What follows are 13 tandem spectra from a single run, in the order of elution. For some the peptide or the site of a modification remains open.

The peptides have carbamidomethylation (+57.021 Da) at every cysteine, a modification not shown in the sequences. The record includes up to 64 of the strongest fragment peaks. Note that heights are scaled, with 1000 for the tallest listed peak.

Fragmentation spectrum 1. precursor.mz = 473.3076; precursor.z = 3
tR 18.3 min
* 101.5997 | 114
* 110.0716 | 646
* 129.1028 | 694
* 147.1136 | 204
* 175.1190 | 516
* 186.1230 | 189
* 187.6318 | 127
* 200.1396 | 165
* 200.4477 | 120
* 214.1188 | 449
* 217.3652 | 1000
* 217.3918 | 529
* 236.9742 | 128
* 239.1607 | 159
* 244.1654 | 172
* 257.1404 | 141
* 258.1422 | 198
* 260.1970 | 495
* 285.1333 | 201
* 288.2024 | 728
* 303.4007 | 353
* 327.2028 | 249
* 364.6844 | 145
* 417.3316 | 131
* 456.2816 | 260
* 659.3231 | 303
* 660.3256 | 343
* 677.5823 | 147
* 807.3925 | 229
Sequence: not identified

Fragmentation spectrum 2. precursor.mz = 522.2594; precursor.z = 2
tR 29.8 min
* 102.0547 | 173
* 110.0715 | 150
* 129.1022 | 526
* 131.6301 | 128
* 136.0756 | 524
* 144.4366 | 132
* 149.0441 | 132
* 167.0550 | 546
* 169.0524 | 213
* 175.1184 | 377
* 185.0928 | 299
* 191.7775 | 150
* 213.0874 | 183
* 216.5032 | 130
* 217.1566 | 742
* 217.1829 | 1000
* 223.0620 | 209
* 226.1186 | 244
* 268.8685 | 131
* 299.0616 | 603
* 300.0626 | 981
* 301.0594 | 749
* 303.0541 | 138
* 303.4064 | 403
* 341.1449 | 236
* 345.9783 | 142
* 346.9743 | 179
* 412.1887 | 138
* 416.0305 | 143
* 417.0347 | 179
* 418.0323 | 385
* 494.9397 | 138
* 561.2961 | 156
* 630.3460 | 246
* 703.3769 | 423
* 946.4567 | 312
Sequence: unassigned

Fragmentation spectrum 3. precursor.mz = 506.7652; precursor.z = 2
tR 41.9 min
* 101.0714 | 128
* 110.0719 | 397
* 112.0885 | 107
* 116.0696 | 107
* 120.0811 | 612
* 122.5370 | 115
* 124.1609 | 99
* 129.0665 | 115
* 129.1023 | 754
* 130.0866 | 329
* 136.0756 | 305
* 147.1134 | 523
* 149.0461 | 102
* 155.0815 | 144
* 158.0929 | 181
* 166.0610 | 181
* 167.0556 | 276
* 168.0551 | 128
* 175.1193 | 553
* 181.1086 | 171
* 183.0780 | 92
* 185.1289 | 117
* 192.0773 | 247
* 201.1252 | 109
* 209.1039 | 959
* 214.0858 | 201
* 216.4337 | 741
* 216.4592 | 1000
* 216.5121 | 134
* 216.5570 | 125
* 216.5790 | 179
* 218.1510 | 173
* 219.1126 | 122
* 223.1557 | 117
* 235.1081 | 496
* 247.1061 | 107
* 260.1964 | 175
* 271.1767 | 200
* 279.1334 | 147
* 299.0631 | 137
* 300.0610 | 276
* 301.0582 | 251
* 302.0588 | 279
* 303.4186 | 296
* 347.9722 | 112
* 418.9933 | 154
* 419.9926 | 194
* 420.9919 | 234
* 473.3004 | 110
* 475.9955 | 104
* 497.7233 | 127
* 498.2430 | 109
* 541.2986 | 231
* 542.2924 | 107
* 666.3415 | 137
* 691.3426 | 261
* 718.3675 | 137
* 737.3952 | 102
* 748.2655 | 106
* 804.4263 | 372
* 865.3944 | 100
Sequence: not identified

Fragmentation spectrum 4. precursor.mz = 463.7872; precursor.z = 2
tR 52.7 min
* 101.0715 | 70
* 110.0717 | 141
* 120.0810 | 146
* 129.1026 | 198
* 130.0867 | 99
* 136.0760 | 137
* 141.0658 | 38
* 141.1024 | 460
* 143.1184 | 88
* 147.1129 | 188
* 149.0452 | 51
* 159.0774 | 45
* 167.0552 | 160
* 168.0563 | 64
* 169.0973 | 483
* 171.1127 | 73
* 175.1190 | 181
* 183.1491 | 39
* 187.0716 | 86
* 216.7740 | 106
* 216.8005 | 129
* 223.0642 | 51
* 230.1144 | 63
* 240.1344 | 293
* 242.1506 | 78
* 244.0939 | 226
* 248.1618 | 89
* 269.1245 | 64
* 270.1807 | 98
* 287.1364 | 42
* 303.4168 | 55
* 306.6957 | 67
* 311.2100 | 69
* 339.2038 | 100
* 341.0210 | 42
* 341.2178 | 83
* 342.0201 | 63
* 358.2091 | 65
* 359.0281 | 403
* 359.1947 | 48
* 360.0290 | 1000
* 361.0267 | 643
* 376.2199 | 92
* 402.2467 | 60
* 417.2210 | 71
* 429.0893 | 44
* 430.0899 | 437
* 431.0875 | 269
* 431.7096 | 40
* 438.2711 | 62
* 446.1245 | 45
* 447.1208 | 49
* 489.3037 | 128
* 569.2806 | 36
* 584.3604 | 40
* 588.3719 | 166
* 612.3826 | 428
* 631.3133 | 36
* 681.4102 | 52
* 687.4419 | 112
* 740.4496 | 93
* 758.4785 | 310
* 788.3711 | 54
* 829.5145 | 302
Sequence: not identified

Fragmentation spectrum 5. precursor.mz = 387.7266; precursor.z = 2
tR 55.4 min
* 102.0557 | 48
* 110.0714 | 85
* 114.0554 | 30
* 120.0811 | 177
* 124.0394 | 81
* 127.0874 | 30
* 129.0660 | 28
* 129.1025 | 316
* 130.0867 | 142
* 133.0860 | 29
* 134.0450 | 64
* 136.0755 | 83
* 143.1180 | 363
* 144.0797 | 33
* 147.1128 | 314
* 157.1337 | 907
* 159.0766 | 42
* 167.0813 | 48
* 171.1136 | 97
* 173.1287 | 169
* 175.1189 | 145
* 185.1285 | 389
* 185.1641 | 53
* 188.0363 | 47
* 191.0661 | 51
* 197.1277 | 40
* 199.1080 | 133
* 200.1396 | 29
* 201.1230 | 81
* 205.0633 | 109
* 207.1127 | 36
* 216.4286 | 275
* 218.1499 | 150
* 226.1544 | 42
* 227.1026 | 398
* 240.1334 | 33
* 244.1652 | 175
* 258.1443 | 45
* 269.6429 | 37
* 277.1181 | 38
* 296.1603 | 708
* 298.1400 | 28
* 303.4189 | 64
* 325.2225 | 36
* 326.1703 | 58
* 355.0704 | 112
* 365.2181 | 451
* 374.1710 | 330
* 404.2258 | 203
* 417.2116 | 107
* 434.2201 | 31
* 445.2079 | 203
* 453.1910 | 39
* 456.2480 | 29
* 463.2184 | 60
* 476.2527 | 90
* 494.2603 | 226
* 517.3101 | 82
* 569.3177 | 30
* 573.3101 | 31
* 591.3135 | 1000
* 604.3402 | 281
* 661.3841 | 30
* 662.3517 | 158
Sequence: no reliable match

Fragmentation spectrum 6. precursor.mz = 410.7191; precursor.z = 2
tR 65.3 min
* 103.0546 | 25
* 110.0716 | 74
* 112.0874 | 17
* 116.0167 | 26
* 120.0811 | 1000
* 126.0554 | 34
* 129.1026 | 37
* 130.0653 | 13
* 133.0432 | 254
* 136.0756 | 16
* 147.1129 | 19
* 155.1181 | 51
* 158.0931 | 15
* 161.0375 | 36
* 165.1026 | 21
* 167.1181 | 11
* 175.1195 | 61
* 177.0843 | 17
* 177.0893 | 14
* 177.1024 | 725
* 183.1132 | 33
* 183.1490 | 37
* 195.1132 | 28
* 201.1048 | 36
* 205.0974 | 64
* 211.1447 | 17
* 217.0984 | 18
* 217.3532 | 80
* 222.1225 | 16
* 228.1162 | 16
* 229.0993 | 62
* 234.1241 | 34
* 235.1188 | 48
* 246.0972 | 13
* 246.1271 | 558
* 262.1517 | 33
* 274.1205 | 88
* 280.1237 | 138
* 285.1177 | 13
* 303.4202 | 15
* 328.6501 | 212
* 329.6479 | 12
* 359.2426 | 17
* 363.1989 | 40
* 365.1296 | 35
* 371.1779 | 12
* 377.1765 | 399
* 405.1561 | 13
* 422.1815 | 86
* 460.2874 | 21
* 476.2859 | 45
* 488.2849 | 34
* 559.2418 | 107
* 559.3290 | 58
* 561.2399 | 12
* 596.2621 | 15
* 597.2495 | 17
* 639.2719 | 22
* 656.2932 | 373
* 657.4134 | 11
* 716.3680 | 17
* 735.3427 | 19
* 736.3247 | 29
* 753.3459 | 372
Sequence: no reliable match
Several fragments fit a peptide of similar m/z: GFCLPPHCSR, 3+, precursor 410.86. Ions: y1 175.1195, b2 205.0974, y2 262.1517, b3 365.1296, y3 422.1815, y4 559.2418, y5 656.2932, y6 753.3459

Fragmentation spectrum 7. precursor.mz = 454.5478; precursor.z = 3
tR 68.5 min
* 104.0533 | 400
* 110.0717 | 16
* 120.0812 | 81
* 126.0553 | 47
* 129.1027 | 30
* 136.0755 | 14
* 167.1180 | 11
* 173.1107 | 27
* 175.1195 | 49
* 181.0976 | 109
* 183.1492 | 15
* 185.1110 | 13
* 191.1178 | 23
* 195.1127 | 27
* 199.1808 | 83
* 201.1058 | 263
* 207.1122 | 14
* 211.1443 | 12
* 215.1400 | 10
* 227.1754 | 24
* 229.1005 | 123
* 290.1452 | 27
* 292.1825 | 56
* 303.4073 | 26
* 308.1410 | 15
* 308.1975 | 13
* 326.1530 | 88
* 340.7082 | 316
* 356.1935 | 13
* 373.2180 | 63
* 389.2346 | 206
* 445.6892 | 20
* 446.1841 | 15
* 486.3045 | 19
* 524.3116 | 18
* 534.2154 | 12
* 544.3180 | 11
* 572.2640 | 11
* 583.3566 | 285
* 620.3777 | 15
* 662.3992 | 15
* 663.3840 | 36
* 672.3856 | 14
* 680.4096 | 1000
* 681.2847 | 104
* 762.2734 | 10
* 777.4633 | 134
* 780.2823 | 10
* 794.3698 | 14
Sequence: unidentified
Several fragments fit a peptide of similar m/z: MPPPLPTR, 2+, precursor 454.75. Ions: y1 175.1195, b2 229.1005, b3 326.1530, y3 373.2180, y4 486.3045, y5 583.3566, y6 680.4096, y7 777.4633

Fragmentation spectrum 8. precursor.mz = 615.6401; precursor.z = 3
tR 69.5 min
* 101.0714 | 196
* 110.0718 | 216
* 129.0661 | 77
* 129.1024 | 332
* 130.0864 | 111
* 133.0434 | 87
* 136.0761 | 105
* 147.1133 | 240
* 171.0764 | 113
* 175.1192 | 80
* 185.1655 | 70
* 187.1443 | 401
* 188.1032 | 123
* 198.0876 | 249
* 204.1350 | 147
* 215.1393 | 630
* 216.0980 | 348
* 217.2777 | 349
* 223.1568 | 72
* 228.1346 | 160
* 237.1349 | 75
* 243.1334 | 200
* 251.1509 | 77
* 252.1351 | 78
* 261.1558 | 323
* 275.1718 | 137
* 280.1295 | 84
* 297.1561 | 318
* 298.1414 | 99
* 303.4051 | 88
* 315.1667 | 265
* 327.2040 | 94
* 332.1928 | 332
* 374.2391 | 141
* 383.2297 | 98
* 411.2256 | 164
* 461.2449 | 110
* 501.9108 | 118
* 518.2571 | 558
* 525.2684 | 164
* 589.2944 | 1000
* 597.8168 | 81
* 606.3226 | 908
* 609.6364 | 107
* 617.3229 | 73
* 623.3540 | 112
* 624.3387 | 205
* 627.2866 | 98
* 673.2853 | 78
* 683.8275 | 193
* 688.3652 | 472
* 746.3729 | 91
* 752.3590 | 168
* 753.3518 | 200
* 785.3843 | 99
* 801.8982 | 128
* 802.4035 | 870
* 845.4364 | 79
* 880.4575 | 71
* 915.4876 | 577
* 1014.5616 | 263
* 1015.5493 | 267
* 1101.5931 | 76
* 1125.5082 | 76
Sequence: unidentified
Several fragments fit a peptide of similar m/z: QSVLNVAGEAGGK, 2+, precursor 615.33. Ions: y1 147.1133, y2 204.1350, b2 216.0980, y3 261.1558, b3 315.1667, y4 332.1928, y6 518.2571, y7 589.2944, y8 688.3652, y9 802.4035, y10 915.4876, y11 1014.5616, y12 1101.5931

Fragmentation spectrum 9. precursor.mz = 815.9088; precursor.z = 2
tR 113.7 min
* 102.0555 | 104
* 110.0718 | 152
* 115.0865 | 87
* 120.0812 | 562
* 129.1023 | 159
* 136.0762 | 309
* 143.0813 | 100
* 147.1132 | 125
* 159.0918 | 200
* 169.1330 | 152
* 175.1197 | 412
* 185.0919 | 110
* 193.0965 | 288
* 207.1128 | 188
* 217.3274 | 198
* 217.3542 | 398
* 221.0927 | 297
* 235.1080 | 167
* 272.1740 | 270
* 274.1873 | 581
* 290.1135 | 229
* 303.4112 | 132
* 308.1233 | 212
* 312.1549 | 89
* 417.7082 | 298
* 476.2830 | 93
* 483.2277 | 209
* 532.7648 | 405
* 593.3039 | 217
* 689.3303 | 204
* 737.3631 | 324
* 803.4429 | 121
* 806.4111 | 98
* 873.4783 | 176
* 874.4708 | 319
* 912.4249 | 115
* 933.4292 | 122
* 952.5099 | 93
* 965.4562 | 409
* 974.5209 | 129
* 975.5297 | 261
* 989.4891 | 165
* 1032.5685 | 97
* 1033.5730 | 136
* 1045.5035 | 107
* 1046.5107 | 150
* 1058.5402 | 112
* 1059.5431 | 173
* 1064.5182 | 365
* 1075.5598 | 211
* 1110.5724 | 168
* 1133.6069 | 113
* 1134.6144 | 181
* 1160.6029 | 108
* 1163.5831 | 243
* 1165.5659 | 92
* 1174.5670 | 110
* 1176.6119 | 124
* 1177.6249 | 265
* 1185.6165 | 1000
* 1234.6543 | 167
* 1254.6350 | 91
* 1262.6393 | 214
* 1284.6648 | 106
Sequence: no confident match
Several fragments fit a peptide of similar m/z: RPEGPAEPMVVVPVDVEKEDVR, 3+, precursor 816.43. Ions: y1 175.1197, y2 274.1873, b7 737.3631, b9 965.4562, y8 989.4891, b10 1064.5182, b11 1163.5831, y10 1185.6165

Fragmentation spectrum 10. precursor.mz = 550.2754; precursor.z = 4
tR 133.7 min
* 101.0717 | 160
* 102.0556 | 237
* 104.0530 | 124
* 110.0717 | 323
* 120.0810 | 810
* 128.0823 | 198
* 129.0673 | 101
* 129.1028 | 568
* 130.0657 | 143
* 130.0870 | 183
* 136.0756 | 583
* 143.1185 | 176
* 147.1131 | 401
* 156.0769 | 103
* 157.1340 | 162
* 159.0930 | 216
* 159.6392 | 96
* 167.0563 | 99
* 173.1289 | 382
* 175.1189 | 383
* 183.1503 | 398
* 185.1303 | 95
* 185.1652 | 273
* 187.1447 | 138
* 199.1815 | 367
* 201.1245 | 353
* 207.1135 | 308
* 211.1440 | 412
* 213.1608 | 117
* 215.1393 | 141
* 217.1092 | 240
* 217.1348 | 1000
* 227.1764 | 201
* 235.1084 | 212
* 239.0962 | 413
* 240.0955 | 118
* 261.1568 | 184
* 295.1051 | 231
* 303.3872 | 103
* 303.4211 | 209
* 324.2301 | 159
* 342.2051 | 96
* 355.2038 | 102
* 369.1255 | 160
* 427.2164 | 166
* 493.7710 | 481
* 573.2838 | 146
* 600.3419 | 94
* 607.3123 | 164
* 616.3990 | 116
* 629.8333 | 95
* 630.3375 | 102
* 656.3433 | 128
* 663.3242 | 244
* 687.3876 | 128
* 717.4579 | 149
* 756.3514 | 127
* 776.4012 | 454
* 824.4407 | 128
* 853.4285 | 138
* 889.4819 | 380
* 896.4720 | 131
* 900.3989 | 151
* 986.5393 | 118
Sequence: no reliable match

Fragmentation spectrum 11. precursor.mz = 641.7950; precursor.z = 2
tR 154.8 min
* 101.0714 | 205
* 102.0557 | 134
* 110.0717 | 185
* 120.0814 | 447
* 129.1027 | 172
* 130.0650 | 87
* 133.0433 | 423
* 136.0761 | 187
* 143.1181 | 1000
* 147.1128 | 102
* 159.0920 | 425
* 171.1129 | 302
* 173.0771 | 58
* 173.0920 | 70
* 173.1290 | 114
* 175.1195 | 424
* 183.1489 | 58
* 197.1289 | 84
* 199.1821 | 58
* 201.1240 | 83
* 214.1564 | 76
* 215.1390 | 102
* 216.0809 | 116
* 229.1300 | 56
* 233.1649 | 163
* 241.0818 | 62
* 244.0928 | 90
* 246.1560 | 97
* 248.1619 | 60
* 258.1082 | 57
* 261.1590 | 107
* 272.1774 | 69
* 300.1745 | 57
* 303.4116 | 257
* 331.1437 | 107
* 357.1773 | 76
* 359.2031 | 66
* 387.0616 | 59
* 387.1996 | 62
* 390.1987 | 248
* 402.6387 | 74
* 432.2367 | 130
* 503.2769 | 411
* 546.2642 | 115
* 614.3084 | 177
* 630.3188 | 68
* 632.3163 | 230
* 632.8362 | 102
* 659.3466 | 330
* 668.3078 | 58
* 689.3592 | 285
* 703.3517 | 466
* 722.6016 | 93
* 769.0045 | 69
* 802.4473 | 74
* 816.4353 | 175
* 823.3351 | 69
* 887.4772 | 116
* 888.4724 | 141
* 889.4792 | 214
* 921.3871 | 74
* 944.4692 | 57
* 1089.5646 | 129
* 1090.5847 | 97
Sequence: no confident match

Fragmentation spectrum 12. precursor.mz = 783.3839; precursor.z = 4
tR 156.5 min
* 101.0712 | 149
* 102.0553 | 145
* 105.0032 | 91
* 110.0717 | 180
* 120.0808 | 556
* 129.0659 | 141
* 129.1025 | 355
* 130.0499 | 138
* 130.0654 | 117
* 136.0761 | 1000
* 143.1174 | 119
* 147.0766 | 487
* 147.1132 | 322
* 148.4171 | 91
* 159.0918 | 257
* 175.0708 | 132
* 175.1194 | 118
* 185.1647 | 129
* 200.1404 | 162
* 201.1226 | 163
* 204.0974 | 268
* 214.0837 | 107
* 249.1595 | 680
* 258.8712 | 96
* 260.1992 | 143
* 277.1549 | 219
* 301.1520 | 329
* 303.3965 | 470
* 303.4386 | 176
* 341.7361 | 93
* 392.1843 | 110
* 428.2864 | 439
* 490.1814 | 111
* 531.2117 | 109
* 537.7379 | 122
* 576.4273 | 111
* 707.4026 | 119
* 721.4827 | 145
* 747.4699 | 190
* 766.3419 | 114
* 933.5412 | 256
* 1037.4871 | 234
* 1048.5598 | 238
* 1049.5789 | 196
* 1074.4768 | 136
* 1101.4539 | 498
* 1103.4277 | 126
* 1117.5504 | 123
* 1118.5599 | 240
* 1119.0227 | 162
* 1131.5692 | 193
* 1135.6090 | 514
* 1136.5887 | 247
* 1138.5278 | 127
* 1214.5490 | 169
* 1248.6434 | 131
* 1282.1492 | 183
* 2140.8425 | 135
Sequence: none found

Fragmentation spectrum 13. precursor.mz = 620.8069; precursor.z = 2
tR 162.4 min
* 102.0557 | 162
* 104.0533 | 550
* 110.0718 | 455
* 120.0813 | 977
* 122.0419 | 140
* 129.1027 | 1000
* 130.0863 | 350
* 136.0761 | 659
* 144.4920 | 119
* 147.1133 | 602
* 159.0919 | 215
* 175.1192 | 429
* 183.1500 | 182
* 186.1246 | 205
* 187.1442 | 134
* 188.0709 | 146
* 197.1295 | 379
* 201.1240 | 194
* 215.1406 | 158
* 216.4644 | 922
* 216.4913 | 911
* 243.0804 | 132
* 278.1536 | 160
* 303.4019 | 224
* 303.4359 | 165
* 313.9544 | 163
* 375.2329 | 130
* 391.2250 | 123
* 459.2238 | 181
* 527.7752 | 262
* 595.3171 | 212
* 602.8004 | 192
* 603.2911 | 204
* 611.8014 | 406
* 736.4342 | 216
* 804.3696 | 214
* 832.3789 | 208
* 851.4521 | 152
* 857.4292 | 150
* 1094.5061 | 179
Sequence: none found

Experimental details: Material from Homo sapiens was analysed. Sample conditions: material: brain tissue; clinical group: idiopathic Parkinson's disease. Digestion enzyme: trypsin. MS2 spectra: HCD, acquired on Q Exactive HF.